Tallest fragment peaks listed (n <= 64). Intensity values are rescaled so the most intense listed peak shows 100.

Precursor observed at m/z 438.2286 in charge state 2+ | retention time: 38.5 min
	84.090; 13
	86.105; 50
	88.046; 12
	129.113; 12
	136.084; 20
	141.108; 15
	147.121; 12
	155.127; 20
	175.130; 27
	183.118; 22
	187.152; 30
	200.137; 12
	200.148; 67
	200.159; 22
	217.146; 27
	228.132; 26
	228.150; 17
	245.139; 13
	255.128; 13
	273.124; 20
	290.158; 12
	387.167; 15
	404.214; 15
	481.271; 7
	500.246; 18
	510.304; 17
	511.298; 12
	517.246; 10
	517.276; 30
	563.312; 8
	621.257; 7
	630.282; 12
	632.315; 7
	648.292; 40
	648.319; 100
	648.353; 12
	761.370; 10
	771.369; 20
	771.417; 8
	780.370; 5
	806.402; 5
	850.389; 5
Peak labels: y4 = 517.276, y5 +M = 648.319, y6 +I = 761.370, b2 +NI = 228.132, y2-NH3 = 273.124, y3-NH3 = 387.167, y4-NH3 = 500.246, y5-H2O = 630.282, a2 = 200.137, imm(R) = 129.113
Proposed sequence: NIMLNDR, 99%
Monoisotopic mass: 874.4331 Da
Share of listed intensity explained: 31%
Protein's organism: Helicobacter pylori
Measured neutral mass: 874.443 Da
Order not fixed by the main ion series: L4-R7

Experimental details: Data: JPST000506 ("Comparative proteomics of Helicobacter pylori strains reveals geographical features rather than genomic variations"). Sample conditions: organism: Helicobacter pylori. Protease for the digest: trypsin.